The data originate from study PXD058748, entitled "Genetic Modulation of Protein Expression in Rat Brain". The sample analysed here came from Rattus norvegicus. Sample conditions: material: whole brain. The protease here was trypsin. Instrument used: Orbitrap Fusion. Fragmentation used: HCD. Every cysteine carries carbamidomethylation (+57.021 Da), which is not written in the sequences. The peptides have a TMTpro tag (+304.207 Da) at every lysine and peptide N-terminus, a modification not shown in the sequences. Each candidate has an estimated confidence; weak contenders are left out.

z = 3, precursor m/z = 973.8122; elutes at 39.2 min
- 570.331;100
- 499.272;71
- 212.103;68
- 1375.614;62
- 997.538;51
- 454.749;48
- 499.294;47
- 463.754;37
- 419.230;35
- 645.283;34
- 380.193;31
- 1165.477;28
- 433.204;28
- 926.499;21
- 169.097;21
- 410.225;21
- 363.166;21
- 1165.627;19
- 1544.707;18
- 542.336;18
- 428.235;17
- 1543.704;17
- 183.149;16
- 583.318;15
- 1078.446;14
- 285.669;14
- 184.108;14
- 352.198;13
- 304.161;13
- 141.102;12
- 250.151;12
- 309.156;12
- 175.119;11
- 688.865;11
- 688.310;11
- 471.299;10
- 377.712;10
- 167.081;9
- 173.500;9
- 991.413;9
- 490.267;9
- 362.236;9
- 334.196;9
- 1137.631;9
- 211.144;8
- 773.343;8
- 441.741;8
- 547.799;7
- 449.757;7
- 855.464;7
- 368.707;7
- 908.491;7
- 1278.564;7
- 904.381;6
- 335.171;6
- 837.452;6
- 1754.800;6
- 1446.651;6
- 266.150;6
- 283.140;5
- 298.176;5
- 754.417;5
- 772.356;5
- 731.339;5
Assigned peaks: y1 175.119, y2 304.161, y3 433.204, y5 645.283, y6 773.343, y7 904.381, y8 991.413, y9 1078.446, y10 1165.477, y11 1278.564, y12 1375.614, y12++ 688.310, y13 1446.651, y14 1543.704, y14++ 772.356, y16 1754.800, b1 362.236, b2 499.294, b2++ 250.151, b3 570.331, b3++ 285.669, b4++ 334.196, b5 754.417, b5++ 377.712, b6 855.464, b6++ 428.235, b7 926.499, b7++ 463.754, b8 997.538, b8++ 499.272, b9++ 547.799, b10 1165.627, b10++ 583.318, b12++ 688.865, b5-H2O++ 368.707, b6-H2O 837.452, b6-H2O++ 419.230, b7-H2O 908.491, b7-H2O++ 454.749, b8-H2O++ 490.267, a2 471.299, a3 542.336, a10 1137.631, internal AP-CO 141.102, internal AP 169.097, internal PL-CO 183.149, internal PN-CO 184.108, internal PL 211.144, internal PN 212.103, internal PAP 266.150, internal APN 283.140, internal PLS 298.176, internal PNP 309.156, internal PAPN 380.193, y14 isotope 1544.707
Call: GHAPSTAAPAPNPAPLSSSMQPDEER (confidence 0.99)
Modified residues: only the fixed ones; Calculated mass: 2918.4153 Da; Error: -0.2 ppm; Share of listed intensity explained: 92%; Protein match: Transmembrane protein 163 (Tmem163, A9CMA6); Precursor neutral mass: 2918.415 Da; Order taken from the database: P11-N12, P22-D23